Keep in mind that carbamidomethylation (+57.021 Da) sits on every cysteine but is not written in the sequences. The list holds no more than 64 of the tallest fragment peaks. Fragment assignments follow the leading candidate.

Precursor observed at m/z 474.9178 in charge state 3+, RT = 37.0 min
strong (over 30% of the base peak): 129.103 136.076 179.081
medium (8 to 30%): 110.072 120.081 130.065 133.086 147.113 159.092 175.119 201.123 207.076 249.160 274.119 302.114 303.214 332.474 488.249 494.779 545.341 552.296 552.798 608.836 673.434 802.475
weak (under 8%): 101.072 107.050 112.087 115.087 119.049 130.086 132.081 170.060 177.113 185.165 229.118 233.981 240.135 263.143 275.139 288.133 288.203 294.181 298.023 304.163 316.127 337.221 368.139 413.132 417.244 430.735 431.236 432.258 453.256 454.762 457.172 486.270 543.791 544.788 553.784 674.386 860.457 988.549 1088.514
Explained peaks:
  147.113 y1 +K
  303.214 y2 +R
  432.258 y3 +E
  545.341 y4 +L
  673.434 y5 +K
  337.221 y5^2
  802.475 y6 +E
  988.549 y7 +W
  494.779 y7^2
  552.296 y8^2 +D
  608.836 y9^2 +I
  207.076 b1 +(+43.01)-Y
  129.103 y1-H2O
  130.086 y1-NH3
  486.270 y7-NH3^2
  179.081 a1
  201.123 internal ID-CO
  229.118 internal ID
  274.119 internal DW-CO
  288.133 internal WE-CO
  302.114 internal DW
  316.127 internal WE
  112.087 immonium R-NH3
  136.076 immonium Y
  159.092 immonium W
  552.798 y8^2 13C
Proposed peptide: (+43.01)-YIDWEKLERK (very high)
Modifications: carbamylation on the N-terminus; Theoretical neutral mass: 1421.7303 Da; Protein match: Protein kinase C beta type (PRKCB, P05771); Protein's organism: Homo sapiens; Order not fixed by the main ion series: none

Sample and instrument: The sample analysed here came from Homo sapiens. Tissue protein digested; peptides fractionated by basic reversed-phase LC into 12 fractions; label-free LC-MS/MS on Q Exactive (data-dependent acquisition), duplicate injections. Conditions of this sample: material: lung tissue; clinical group: lung squamous cell carcinoma tumor; method: label-free LC-MS/MS, Q Exactive, basic reversed-phase fractionation; fraction: bRPLC fraction 06. Protein digestion was performed with trypsin. Fragmentation technique: HCD.